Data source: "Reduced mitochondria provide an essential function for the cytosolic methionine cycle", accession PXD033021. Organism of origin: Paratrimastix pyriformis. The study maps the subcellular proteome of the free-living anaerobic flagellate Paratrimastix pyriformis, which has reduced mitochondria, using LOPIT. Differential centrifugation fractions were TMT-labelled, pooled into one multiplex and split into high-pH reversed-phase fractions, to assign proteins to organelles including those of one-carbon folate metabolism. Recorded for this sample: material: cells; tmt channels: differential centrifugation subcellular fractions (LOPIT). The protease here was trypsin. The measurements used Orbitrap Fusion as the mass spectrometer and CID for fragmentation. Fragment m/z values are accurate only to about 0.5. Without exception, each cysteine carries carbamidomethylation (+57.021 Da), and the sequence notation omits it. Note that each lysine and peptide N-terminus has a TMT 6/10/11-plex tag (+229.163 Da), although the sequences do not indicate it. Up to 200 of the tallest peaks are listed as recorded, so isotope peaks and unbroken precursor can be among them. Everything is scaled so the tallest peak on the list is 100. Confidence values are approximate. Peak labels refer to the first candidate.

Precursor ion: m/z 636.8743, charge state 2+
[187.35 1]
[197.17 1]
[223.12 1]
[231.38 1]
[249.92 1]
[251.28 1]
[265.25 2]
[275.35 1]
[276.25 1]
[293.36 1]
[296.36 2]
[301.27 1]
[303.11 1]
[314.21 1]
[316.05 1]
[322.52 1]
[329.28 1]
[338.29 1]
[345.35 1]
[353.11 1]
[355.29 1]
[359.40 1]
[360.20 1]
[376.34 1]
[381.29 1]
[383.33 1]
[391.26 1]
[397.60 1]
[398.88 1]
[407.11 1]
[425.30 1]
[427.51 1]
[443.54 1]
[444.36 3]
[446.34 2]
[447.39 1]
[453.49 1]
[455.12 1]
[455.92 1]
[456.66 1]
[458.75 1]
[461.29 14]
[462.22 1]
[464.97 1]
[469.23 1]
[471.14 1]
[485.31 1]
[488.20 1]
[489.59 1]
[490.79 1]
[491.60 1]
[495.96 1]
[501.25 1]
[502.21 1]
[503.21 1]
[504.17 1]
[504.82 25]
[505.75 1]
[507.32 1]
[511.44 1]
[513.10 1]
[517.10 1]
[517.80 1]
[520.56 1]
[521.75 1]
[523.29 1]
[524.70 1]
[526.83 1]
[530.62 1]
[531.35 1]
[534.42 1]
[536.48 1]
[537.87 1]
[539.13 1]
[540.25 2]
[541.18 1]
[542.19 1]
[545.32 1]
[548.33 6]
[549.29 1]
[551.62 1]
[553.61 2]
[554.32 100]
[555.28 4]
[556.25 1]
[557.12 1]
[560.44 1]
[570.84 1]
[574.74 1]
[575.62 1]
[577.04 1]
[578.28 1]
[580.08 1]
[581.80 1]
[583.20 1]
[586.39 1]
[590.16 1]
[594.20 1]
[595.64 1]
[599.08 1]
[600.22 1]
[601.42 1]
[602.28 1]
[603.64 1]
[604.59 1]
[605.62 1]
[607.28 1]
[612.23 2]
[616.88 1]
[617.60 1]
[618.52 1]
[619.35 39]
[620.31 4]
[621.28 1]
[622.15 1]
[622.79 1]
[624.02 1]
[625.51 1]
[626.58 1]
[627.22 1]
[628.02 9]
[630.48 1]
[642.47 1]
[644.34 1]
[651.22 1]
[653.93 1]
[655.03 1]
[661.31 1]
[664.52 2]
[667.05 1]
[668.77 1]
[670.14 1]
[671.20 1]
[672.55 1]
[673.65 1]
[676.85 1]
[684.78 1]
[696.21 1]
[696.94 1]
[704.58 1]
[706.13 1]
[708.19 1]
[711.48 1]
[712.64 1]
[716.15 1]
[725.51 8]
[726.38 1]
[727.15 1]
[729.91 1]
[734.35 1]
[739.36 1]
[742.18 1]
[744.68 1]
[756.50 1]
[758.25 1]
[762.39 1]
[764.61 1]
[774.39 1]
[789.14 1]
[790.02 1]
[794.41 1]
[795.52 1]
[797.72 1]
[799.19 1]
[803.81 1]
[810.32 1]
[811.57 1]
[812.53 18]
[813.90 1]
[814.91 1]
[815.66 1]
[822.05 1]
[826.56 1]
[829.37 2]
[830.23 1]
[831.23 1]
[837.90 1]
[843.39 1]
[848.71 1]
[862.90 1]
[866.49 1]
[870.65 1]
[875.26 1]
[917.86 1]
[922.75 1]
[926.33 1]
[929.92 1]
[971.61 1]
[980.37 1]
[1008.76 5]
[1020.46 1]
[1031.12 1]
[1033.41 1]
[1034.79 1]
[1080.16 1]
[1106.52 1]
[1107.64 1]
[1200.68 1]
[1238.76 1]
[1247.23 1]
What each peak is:
| m/z | ion |
|---|---|
| 265.25 | y(2) |
| 444.36 | b(2) |
| 461.29 | y(4) |
| 462.22 | y(4)+i |
| 548.33 | y(5) |
| 549.29 | y(5)+i |
| 612.23 | b(4) |
| 628.02 | parent-H2O²⁺ |
| 725.51 | b(5) |
| 726.38 | b(5)+i |
| 812.53 | b(6) |
| 829.37 | y(8) |
| 830.23 | y(8)+i |
| 1008.76 | b(8) |
Hits:
1. DVPALSPVVF [99%]
PTMs: only the fixed ones
Chemical formula: C58[13C]4H98N11[15N]O16
Monoisotopic mass: 1271.7328 Da
Mass error: +1.0 ppm
Intensity explained: 23%
Backbone bonds with an ion: 5 of 9
From protein: 6-deoxyerythronolide-B synthase EryA1 (PAPYR_2110, A0ABQ8UUU9)
Neutral mass: 1271.734 Da
Cleavage: one end was not made by the enzyme
Stretches of unproven order: D1-V2, P3-A4, P7-V8, V9-F10